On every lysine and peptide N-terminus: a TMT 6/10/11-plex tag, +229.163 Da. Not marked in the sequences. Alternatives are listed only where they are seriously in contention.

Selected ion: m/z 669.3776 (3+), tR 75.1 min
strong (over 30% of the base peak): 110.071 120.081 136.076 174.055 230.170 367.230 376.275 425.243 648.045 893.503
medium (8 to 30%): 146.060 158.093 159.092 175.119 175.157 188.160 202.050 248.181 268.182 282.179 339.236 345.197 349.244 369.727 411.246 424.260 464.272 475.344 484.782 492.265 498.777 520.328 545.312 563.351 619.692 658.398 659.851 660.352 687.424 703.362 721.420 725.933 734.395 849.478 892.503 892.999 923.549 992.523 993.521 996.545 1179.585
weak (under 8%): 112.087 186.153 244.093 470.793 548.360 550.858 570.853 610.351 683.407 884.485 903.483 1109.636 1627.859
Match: FDM(ox)QVTVPRPDVK, 0.98
Explained intensity: 33%
Protein: ATP-dependent zinc metalloprotease YME1L1 (YME1L1, Q96TA2)
Observed mass: 2005.111 Da
Peak labels:
112.087 Imm-R-NH3
120.081 Imm-F
230.170 cleaved tag
349.244 a1
376.275 y1
464.272 a2
470.793 y6²⁺
475.344 y2
492.265 b2
520.328 y7²⁺
570.853 y8²⁺
648.045 precursor-CH4SO³⁺
660.352 b9²⁺
687.424 y4
703.362 b4-CH4SO
903.483 b6-CH4SO
923.549 y6-NH3

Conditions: The sample was prepared from Homo sapiens. Sample conditions: strain: HUDEP2; material: cells; mixed conditions: wild type and HBB knockout. Protein digestion was performed with trypsin. Spectra were recorded on LTQ Orbitrap using HCD fragmentation.